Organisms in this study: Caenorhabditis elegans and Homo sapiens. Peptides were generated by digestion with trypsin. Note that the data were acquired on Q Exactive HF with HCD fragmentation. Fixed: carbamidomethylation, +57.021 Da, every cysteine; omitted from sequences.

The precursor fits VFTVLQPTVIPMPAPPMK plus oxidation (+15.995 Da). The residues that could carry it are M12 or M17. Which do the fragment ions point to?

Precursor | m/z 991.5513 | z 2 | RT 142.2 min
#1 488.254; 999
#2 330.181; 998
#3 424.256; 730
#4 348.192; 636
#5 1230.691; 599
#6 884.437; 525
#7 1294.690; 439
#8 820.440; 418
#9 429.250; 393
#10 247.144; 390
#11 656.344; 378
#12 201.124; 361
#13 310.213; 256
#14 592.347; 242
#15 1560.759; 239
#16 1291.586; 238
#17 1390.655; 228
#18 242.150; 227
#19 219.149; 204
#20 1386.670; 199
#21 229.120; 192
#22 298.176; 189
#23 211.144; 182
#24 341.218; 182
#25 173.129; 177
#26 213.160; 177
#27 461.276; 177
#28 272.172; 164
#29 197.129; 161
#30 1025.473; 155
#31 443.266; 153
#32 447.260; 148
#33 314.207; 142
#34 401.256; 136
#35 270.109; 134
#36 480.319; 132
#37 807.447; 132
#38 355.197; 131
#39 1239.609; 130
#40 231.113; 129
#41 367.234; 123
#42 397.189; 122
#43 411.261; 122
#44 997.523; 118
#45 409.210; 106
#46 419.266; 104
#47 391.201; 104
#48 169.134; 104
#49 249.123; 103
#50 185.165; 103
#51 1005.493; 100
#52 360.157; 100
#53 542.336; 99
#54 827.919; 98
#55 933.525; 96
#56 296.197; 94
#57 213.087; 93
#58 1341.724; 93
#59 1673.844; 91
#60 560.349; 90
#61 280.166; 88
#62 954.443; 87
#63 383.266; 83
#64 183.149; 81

The signal assigned to y_3 at 391.201, y_4 at 488.254 and y_6 at 656.344 is compatible with M17 and not with M12. The site of modification is M17; the peptide is VFTVLQPTVIPMPAPPM(ox)K.

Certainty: 85%
Other contenders: VFTVLQPTVIPMPAPP(ox)MK (15%)
Fragment annotation for the leading candidate: 219.149 [a_2], 247.144 [b_2], 280.166 [PTV-H2O internal], 296.197 [TVL-H2O internal], 298.176 [PTV internal], 310.213 [VIP internal], 314.207 [TVL internal], 330.181 [b_3-H2O], 341.218 [VLQ internal], 348.192 [b_3], 391.201 [y_3], 397.189 [PMPA internal], 411.261 [PTVI internal], 419.266 [a_4], 424.256 [y_4-CH4SO], 429.250 [b_4-H2O], 447.260 [b_4], 461.276 [FTVL internal], 488.254 [y_4], 542.336 [b_5-H2O], 560.349 [b_5], 592.347 [y_6-CH4SO], 656.344 [y_6], 820.440 [y_8-CH4SO], 884.437 [y_8], 933.525 [y_9-CH4SO], 997.523 [y_9], 1230.691 [y_12-CH4SO], 1294.690 [y_12]